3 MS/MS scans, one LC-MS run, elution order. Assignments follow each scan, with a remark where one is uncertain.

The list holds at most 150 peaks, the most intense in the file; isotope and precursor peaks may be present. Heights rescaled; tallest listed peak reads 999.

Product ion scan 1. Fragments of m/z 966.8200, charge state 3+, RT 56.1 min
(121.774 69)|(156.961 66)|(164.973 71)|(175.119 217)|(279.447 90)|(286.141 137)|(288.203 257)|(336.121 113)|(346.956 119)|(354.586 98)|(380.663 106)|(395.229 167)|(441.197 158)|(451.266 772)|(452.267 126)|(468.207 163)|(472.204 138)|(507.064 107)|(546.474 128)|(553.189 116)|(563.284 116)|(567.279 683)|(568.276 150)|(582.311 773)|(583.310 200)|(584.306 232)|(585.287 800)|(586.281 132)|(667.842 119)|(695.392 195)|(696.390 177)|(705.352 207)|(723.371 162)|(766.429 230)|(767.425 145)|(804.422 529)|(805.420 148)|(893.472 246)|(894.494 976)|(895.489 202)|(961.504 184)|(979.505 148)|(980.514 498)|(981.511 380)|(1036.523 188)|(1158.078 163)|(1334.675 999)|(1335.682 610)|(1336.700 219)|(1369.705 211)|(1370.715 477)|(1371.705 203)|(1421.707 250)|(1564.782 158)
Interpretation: VLN(+0.98)GEAPPSLGPSSVASPEDVQALMYLR (90%)
Calculated mass: 2897.4481 Da | Protein: Polyamine deacetylase HDAC10 (HDAC10, Q969S8) | Species: Homo sapiens | Stretches of unproven order: V1-A6, P7-L10, P12-A16, P18-V21
Identified fragments: 175.119: y1+, 288.203: y2+, 451.266: y3+, 582.311: y4+, 695.392: y5+, 766.429: y6+, 894.494: y7+, 1334.675: y11+, 667.842: y11++, 1421.707: y12+, 585.287: b6+, 979.505: b10+, 1036.523: b11+, 1564.782: b17+, 567.279: b6-H2O+, 961.504: b10-H2O+, 286.141: internal LN(+0.98)G, 395.229: internal PPSL, 441.197: internal PEDV, 472.204: internal EDVQ, 452.267: y3+ M+1, 583.310: y4+ M+1, 696.390: y5+ M+1, 1335.682: y11+ M+1

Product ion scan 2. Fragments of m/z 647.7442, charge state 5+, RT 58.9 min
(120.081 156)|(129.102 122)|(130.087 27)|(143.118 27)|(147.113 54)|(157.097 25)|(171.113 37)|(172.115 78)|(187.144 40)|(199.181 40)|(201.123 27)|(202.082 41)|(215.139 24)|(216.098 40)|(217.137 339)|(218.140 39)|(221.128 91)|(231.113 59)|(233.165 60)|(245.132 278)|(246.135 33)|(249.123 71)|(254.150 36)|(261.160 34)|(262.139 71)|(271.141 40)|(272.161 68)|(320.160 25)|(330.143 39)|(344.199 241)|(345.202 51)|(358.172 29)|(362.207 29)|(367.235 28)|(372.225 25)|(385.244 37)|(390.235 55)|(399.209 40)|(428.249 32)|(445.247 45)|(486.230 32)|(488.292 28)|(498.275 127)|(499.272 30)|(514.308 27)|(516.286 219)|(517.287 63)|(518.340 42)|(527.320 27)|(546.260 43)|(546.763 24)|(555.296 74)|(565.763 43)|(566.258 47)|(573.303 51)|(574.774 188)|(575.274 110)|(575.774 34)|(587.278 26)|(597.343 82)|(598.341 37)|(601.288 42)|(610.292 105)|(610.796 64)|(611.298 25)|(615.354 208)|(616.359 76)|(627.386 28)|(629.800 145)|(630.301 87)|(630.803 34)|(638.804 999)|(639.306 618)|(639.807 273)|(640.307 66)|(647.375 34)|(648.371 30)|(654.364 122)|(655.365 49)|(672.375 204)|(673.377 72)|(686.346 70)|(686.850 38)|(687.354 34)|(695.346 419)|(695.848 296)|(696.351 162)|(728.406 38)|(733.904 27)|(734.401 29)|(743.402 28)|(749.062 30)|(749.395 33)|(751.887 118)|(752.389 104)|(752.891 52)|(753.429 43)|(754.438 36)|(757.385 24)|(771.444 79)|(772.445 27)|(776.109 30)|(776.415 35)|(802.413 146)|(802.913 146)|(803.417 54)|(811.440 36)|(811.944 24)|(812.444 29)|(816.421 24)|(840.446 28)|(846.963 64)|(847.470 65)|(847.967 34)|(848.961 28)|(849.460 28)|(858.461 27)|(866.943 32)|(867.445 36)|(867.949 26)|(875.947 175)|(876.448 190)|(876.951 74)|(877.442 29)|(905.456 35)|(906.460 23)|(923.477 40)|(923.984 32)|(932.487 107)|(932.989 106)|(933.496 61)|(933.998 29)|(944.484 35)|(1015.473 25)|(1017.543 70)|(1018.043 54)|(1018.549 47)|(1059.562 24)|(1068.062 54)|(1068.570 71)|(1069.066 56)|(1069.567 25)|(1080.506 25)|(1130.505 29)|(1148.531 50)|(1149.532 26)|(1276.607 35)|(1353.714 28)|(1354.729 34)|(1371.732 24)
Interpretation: MLVTAVGVNSQTGIIFTLLGAGGEEEEKKDK (99%)
Calculated mass: 3233.6853 Da | Protein: Plasma membrane calcium-transporting ATPase 2 (ATP2B2, Q01814) | Species: Homo sapiens | Stretches of unproven order: M1-L2, N9-Q11, G13-I14, G23-E24, E26-K28
Identified fragments: 147.113: y1+, 262.139: y2+, 390.235: y3+, 776.415: y6+, 905.456: y7+, 546.260: y9++, 574.774: y10++, 610.292: y11++, 1276.607: y12+, 638.804: y12++, 695.346: y13++, 751.887: y14++, 802.413: y15++, 875.947: y16++, 932.487: y17++, 1017.543: y19++, 1068.062: y20++, 245.132: b2+, 344.199: b3+, 445.247: b4+, 516.286: b5+, 615.354: b6+, 672.375: b7+, 771.444: b8+, 1371.732: b14+, 129.102: y1-H2O+, 130.087: y1-NH3+, 372.225: y3-H2O+, 566.258: y10-NH3++, 601.288: y11-H2O++, 629.800: y12-H2O++, 686.346: y13-H2O++, 866.943: y16-H2O++, 923.477: y17-H2O++, 1059.562: y20-NH3++, 498.275: b5-H2O+, 597.343: b6-H2O+, 654.364: b7-H2O+, 753.429: b8-H2O+, 1353.714: b14-H2O+, 217.137: a2+, 488.292: a5+, 143.118: internal AV-CO, 157.097: internal VG, 171.113: internal AV, 187.144: internal TL-CO, 201.123: internal VT, 202.082: internal NS, 215.139: internal TL, 216.098: internal SQ, 221.128: internal FT-CO, 231.113: internal FT-H2O, 233.165: internal IF-CO, 249.123: internal FT, 254.150: internal VTA-H2O, 261.160: internal IF, 271.141: internal GVN, 272.161: internal VTA, 330.143: internal NSQ, 358.172: internal GVNS, 362.207: internal IFT, 385.244: internal LVTA, 120.081: immonium F, 218.140: a2+ M+1, 246.135: b2+ M+1, 345.202: b3+ M+1, 517.287: b5+ M+1, 546.763: y9++ M+1, 575.274: y10++ M+1, 575.774: y10++ M+2, 598.341: b6-H2O+ M+1, 610.796: y11++ M+1, 611.298: y11++ M+2, 616.359: b6+ M+1, 630.301: y12-H2O++ M+1, 630.803: y12-H2O++ M+2, 639.306: y12++ M+1, 639.807: y12++ M+2, 640.307: y12++ M+3, 655.365: b7-H2O+ M+1, 673.377: b7+ M+1, 686.850: y13-H2O++ M+1, 687.354: y13-H2O++ M+2, 695.848: y13++ M+1, 696.351: y13++ M+2, 752.389: y14++ M+1, 752.891: y14++ M+2, 754.438: b8-H2O+ M+1, 772.445: b8+ M+1, 802.913: y15++ M+1, 803.417: y15++ M+2, 867.445: y16-H2O++ M+1, 867.949: y16-H2O++ M+2, 876.448: y16++ M+1, 876.951: y16++ M+2, 906.460: y7+ M+1, 923.984: y17-H2O++ M+1, 932.989: y17++ M+1, 933.496: y17++ M+2, 933.998: y17++ M+3, 1018.043: y19++ M+1, 1018.549: y19++ M+2, 1068.570: y20++ M+1, 1069.066: y20++ M+2, 1069.567: y20++ M+3, 1354.729: b14-H2O+ M+1

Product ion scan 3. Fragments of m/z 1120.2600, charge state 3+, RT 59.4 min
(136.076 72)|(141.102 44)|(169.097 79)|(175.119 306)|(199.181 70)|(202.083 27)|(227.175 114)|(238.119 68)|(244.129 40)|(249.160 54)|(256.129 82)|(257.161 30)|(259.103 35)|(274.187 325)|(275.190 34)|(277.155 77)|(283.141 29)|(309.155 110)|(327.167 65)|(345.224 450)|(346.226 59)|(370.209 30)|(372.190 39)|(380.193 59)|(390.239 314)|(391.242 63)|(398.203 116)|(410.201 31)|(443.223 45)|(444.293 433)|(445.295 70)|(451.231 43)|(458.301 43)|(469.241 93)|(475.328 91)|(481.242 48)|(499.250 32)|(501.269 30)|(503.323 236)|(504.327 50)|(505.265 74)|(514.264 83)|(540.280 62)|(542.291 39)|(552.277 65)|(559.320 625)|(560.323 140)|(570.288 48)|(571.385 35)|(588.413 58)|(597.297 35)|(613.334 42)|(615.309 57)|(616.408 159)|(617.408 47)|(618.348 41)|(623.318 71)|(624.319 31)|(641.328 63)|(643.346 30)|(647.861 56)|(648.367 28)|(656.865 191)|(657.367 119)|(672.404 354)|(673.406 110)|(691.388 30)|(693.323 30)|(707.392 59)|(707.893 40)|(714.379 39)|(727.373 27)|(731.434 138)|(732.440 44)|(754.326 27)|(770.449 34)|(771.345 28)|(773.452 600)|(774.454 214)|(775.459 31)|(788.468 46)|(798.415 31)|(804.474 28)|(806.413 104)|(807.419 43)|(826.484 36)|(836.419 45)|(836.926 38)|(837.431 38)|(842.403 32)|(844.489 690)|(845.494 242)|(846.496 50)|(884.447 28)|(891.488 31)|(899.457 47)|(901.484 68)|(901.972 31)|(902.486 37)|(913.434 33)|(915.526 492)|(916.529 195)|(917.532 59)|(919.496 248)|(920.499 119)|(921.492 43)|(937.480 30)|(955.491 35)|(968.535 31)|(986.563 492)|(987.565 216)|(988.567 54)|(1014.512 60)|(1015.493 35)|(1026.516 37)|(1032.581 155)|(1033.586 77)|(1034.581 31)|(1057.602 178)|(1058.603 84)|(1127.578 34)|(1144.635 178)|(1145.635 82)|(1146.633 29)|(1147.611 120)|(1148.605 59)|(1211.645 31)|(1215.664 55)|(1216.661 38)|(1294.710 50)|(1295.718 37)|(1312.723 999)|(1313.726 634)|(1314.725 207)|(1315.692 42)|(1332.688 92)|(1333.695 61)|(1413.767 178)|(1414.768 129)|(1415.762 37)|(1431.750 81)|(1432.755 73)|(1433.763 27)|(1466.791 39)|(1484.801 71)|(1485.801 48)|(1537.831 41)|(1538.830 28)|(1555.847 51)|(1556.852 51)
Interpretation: LLYLLDGMLDGQVNSGIAATPASAAAATLDVAVR picked at isotope +1 (80%); or LLYLLDGMLDGQVN(+0.98)SGIAATPASAAAATLDVAVR (10%)
Protein: Polyamine deacetylase HDAC10 (HDAC10, Q969S8) | Species: Homo sapiens
Identified fragments, assuming the first: 175.119: y1+, 274.187: y2+, 345.224: y3+, 444.293: y4+, 559.320: y5+, 672.404: y6+, 773.452: y7+, 844.489: y8+, 915.526: y9+, 986.563: y10+, 1057.602: y11+, 1144.635: y12+, 1215.664: y13+, 1312.723: y14+, 656.865: y14++, 1413.767: y15+, 707.392: y15++, 1484.801: y16+, 1555.847: y17+, 227.175: b2+, 390.239: b3+, 503.323: b4+, 616.408: b5+, 731.434: b6+, 919.496: b8+, 1032.581: b9+, 1147.611: b10+, 1332.688: b12+, 1431.750: b13+, 257.161: y2-NH3+, 542.291: y5-NH3+, 826.484: y8-H2O+, 1294.710: y14-H2O+, 647.861: y14-H2O++, 1466.791: y16-H2O+, 1537.831: y17-H2O+, 770.449: b7-H2O+, 901.484: b8-H2O+, 199.181: a2+, 475.328: a4+, 588.413: a5+, 141.102: internal PA-CO, 169.097: internal PA, 202.083: internal NS, 238.119: internal PAS-H2O, 244.129: internal AAT, 249.160: internal LY-CO, 256.129: internal PAS, 259.103: internal NSG, 277.155: internal LY, 327.167: internal PASA, 372.190: internal NSGI, 398.203: internal PASAA, 469.241: internal PASAAA, 505.265: internal YLLD, 136.076: immonium Y, 275.190: y2+ M+1, 346.226: y3+ M+1, 391.242: b3+ M+1, 445.295: y4+ M+1, 504.327: b4+ M+1, 560.323: y5+ M+1, 617.408: b5+ M+1, 648.367: y14-H2O++ M+1, 657.367: y14++ M+1, 673.406: y6+ M+1, 707.893: y15++ M+1, 732.440: b6+ M+1, 774.454: y7+ M+1, 775.459: y7+ M+2, 845.494: y8+ M+1, 846.496: y8+ M+2, 902.486: b8-H2O+ M+1, 916.529: y9+ M+1, 917.532: y9+ M+2, 920.499: b8+ M+1, 987.565: y10+ M+1, 988.567: y10+ M+2, 1033.586: b9+ M+1, 1034.581: b9+ M+2, 1058.603: y11+ M+1, 1145.635: y12+ M+1, 1146.633: y12+ M+2, 1148.605: b10+ M+1, 1216.661: y13+ M+1, 1295.718: y14-H2O+ M+1, 1313.726: y14+ M+1, 1314.725: y14+ M+2, 1333.695: b12+ M+1, 1414.768: y15+ M+1, 1415.762: y15+ M+2, 1432.755: b13+ M+1, 1433.763: b13+ M+2, 1485.801: y16+ M+1, 1538.830: y17-H2O+ M+1, 1556.852: y17+ M+1

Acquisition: Material from Homo sapiens was analysed. Protease for the digest: trypsin. Frag. method: HCD.